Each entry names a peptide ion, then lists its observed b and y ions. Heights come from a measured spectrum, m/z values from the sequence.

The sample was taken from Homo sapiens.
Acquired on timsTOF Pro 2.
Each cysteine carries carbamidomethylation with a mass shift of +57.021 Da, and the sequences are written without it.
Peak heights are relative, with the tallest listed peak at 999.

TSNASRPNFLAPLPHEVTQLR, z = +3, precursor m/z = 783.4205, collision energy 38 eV
414.702, 108 "b8++"; 441.743, 343 "y7++"; 488.236, 637 "b9++"; 490.270, 999 "y8++"; 517.309, 372 "y4";
544.778, 500 "b10++"; 580.296, 509 "b11++"; 595.338, 470 "y10++"; 616.378, 617 "y5"; 628.823, 225 "b12++";
630.857, 509 "y11++"; 687.399, 118 "y12++"; 745.420, 215 "y6"; 828.396, 196 "b8"; 866.481, 803 "y15++";
866.942, 519 "b16++"; 882.479, 343 "y7"; 975.464, 225 "b9"; 979.532, 441 "y8"; 1088.548, 215 "b10";
1092.616, 284 "y9"; 1124.103, 646 "y20++"; 1159.585, 382 "b11"; 1189.669, 176 "y10"; 1256.638, 108 "b12";
1260.706, 215 "y11"; 1369.722, 333 "b13"

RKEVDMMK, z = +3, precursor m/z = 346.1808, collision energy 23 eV
278.153, 999 "y2"; 285.203, 382 "b2"; 380.195, 469 "b6++"; 409.194, 191 "y3"; 414.246, 200 "b3";
513.314, 174 "b4"; 524.221, 200 "y4"; 623.289, 391 "y5"; 628.341, 400 "b5"; 759.382, 87 "b6"

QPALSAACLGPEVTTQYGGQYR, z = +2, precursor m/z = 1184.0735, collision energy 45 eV
466.241, 753 "y3"; 523.262, 130 "y4"; 568.309, 999 "b6"; 580.284, 610 "y5"; 639.346, 869 "b7";
743.347, 324 "y6"; 799.377, 272 "b8"; 912.461, 337 "b9"; 969.482, 130 "b10"; 1172.569, 130 "y10";
1195.578, 350 "b12"; 1294.646, 130 "b13"; 1395.694, 156 "b14"; 1398.665, 506 "y12"; 1455.686, 415 "y13";
1568.770, 311 "y14"

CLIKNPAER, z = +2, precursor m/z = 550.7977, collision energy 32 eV
274.122, 999 "b2"; 387.206, 322 "b3"; 472.251, 974 "y4"; 586.294, 380 "y5"; 629.344, 83 "b5";
714.389, 751 "y6"; 726.397, 99 "b6"; 827.473, 537 "y7"; 926.476, 173 "b8"

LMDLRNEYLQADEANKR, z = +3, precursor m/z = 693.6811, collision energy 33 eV
303.214, 509 "y2"; 366.685, 778 "y6++"; 402.204, 874 "y7++"; 417.257, 307 "y3"; 436.718, 500 "b7++";
466.233, 375 "y8++"; 473.243, 394 "b4"; 488.294, 577 "y4"; 518.250, 999 "b8++"; 522.775, 394 "y9++";
574.792, 442 "b9++"; 617.337, 202 "y5"; 629.344, 96 "b5"; 725.850, 547 "y12++"; 732.363, 375 "y6";
803.401, 807 "y7"; 803.900, 211 "y13++"; 872.429, 192 "b7"; 917.956, 596 "y15++"; 931.459, 211 "y8";
983.476, 836 "y16++"; 1035.493, 106 "b8"; 1148.577, 557 "b9"; 1276.635, 240 "b10"

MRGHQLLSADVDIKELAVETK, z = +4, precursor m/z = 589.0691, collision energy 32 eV
305.648, 999 "b5++"; 362.190, 537 "b6++"; 377.203, 215 "y3"; 459.269, 537 "y8++"; 476.271, 595 "y4";
482.229, 719 "b4"; 515.811, 710 "y9++"; 547.309, 586 "y5"; 555.280, 479 "b10++"; 573.324, 297 "y10++";
610.288, 99 "b5"; 622.858, 479 "y11++"; 660.393, 446 "y6"; 662.327, 198 "b12++"; 715.891, 107 "y13++";
723.372, 91 "b6"; 789.435, 190 "y7"; 836.456, 190 "b7"; 917.530, 91 "y8"; 994.525, 99 "b9"

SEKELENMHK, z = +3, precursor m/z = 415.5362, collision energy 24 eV
415.212, 342 "y3"; 474.219, 557 "b4"; 514.763, 571 "y8++"; 529.255, 999 "y4"; 587.304, 171 "b5";
658.298, 699 "y5"; 771.382, 314 "y6"; 900.424, 328 "y7"

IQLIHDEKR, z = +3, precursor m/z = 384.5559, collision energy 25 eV
303.214, 666 "y2"; 342.675, 999 "y5++"; 432.257, 285 "y3"; 547.283, 666 "y4"; 684.342, 642 "y5";
797.426, 547 "y6"

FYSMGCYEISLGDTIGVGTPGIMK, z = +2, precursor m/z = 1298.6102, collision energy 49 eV
278.153, 999 "y2"; 545.312, 619 "y5"; 703.381, 217 "y7"; 1151.454, 586 "b9"; 1188.629, 141 "y12"

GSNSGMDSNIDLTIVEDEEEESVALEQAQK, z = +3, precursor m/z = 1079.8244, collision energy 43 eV
275.171, 583 "y2"; 346.136, 119 "b4"; 346.208, 999 "y3"; 403.157, 511 "b5"; 474.267, 155 "y4";
534.198, 285 "b6"; 551.791, 297 "y10++"; 603.310, 976 "y5"; 649.225, 404 "b7"; 716.394, 738 "y6";
736.257, 714 "b8"; 787.431, 750 "y7"; 850.300, 119 "b9"; 886.499, 369 "y8"; 963.384, 666 "b10";
973.531, 250 "y9"; 1023.989, 357 "y18++"; 1078.411, 476 "b11"; 1080.531, 345 "y19++"; 1102.574, 333 "y10";
1191.495, 297 "b12"; 1194.587, 619 "y21++"; 1231.616, 262 "y11"; 1292.542, 297 "b13"; 1360.659, 250 "y12";
1405.626, 285 "b14"; 1489.702, 119 "y13"; 1504.695, 250 "b15"; 1604.729, 250 "y14"

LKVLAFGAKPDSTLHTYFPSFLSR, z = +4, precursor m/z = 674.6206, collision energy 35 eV
341.255, 101 "b3"; 353.698, 383 "y6++"; 375.235, 232 "y3"; 508.764, 303 "y8++"; 525.376, 131 "b5";
609.336, 212 "y5"; 627.817, 242 "y10++"; 706.388, 212 "y6"; 729.466, 313 "b7"; 778.399, 272 "y13++";
800.503, 999 "b8"; 853.457, 121 "y7"; 884.439, 464 "y15++"; 948.486, 444 "y16++"; 1016.520, 959 "y8";
1086.050, 242 "y19++"; 1117.568, 323 "y9"; 1121.568, 212 "y20++"; 1254.627, 131 "y10"

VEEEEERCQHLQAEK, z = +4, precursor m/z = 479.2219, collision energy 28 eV
276.155, 492 "y2"; 347.193, 485 "y3"; 363.201, 457 "y6++"; 475.251, 357 "y4"; 507.245, 171 "y8++";
585.296, 93 "y9++"; 588.335, 728 "y5"; 649.817, 999 "y10++"; 714.338, 564 "y11++"; 725.394, 428 "y6";
778.860, 928 "y12++"; 784.344, 342 "b12++"; 843.381, 150 "y13++"; 1169.584, 285 "y9"; 1189.479, 100 "b9"

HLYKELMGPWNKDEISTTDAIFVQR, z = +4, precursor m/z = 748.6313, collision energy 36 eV
251.150, 422 "b2"; 392.721, 242 "b6++"; 402.246, 548 "y3"; 414.214, 199 "b3"; 458.241, 49 "b7++";
542.309, 310 "b4"; 549.314, 999 "y4"; 628.318, 271 "b10++"; 662.398, 291 "y5"; 733.436, 121 "y6";
848.462, 306 "y7"; 871.422, 461 "b14++"; 915.476, 213 "b7"; 927.964, 291 "b15++"; 949.510, 112 "y8";
972.497, 116 "b8"; 1050.558, 73 "y9"; 1072.528, 53 "b18++"; 1137.590, 49 "y10"; 1165.560, 121 "b20++";
1255.629, 107 "b10"